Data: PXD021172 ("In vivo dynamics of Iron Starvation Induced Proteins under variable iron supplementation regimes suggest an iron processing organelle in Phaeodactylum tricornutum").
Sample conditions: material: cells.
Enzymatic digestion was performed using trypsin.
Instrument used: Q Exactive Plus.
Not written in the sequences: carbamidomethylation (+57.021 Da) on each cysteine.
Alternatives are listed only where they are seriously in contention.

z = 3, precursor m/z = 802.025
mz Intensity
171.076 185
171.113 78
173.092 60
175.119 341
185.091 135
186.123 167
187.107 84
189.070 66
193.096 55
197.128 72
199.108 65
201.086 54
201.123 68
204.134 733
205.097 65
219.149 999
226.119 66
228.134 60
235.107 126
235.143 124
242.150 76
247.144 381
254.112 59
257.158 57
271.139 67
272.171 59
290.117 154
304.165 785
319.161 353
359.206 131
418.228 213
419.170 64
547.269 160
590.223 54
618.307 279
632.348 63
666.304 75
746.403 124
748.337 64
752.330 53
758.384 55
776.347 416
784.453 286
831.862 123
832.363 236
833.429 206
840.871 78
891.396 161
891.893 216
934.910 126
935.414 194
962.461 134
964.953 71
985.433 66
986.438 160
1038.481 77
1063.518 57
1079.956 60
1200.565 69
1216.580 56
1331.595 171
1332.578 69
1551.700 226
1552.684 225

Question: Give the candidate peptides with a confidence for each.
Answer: VFGMTSTEGYDH(ox)TESKAEVDGK
Assignment confidence: confident, 99%
Runners-up: nothing close

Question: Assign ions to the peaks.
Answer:
m/z 204.134: y2
m/z 319.161: y3
m/z 418.228: y4
m/z 547.269: y5
m/z 618.307: y6
m/z 746.403: y7
m/z 833.429: y8
m/z 1063.518: y10
m/z 1216.580: y11
m/z 1331.595: y12
m/z 666.304: y12++
m/z 1551.700: y14
m/z 776.347: y14++
m/z 840.871: y15++
m/z 891.396: y16++
m/z 934.910: y17++
m/z 985.433: y18++
m/z 247.144: b2
m/z 304.165: b3
m/z 186.123: y2-H2O
m/z 187.107: y2-NH3
m/z 831.862: y15-H2O++
m/z 832.363: y15-NH3++
m/z 219.149: a2
m/z 173.092: AE-CO internal
m/z 189.070: GM internal
m/z 201.086: AE internal
m/z 205.097: FG internal
m/z 290.117: GMT internal
m/z 891.893: y16++ isotope
m/z 935.414: y17++ isotope

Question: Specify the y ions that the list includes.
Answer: y2, y3, y4, y5, y6, y7, y8, y10, y11, y12, y14, y15, y16, y17 and y18.

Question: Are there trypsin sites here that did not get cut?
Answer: 1 missed: after K16.

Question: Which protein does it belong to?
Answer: Flavodoxin-like domain-containing protein (PTTT1_LOCUS35102, A0A8J9X989), residues 154 to 175.

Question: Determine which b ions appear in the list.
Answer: b2 and b3.